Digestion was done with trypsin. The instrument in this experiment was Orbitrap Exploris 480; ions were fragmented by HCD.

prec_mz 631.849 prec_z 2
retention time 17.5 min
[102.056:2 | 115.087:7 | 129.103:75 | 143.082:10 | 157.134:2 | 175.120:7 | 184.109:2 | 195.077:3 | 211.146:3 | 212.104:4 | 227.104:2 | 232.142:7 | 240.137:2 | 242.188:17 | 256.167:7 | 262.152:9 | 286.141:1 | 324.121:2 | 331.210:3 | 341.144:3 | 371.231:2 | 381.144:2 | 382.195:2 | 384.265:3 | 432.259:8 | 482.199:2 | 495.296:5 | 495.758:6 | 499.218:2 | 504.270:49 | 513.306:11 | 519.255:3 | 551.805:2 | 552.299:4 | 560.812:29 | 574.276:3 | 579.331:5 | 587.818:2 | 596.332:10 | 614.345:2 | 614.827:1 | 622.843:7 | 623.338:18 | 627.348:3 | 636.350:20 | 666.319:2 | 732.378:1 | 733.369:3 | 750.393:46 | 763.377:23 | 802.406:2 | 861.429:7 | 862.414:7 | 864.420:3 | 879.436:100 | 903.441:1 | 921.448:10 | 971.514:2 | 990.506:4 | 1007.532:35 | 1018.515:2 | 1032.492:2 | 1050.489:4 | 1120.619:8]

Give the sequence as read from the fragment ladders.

Precursor: m/z 631.849; charge: 2+; neutral mass: 1261.683 Da.

From a start of water plus a proton (19.018), the y ions read from the C-terminal end:
y1 175.120: +156.102 = R
y2 232.142: +57.022 = G
y3 331.210: +99.068 = V
y4 432.259: +101.049 = T
y5 579.331: +147.072 = F
y6 636.350: +57.019 = G
y7 750.393: +114.043 = N
y8 879.436: +129.043 = E
y9 1007.532: +128.096 = K
y10 1120.619: +113.087 = L/I
From the final y ion to the whole peptide (MH+): 142.07 = a mass that would fit A + A

From a start of one proton (1.007), the b ions read from the N-terminal end:
b2 143.082: +142.075 = a mass that would fit A + A
b3 256.167: +113.085 = L/I
b4 384.265: +128.098 = K
b5 513.306: +129.041 = E
b6 627.348: +114.042 = N

These singly charged ions give only part of the sequence: <gap 142.075>LKENGFTVGR. Leu and Ile weigh the same, so both are written L.

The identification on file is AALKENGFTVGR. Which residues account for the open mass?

AA accounts for the 142.075 gap (calc. 142.074).
Peptide mass: 1261.678 Da (calculated).

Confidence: 0.99
Assigned peaks: {"y1+": 175.120, "y2+": 232.142, "y3+": 331.210, "y4+": 432.259, "y5+": 579.331, "y6+": 636.350, "y7+": 750.393, "y8+": 879.436, "y9+": 1007.532, "y9++": 504.270, "y10+": 1120.619, "y10++": 560.812, "y11++": 596.332, "b2+": 143.082, "b3+": 256.167, "b4+": 384.265, "b5+": 513.306, "b6+": 627.348, "y7-H2O+": 732.378, "y7-NH3+": 733.369, "y8-H2O+": 861.429, "y8-NH3+": 862.414, "y9-NH3+": 990.506, "y9-NH3++": 495.758, "y10-H2O++": 551.805, "y10-NH3++": 552.299, "y11-NH3++": 587.818, "b5-H2O+": 495.296, "a2+": 115.087, "p-H2O++": 622.843, "p-NH3++": 623.338, "int LK": 242.188, "int LKE": 371.231, "imm(E)": 102.056}
Looks chimeric with: NPEGTPFAADSR/2 at m/z 631.30, with b2+ 212.104, y2+ 262.152, b3+ 341.144, b5+ 499.218, y5+ 519.255, y7+ 763.377, y8+ 864.420, y9+ 921.448, y10+ 1050.489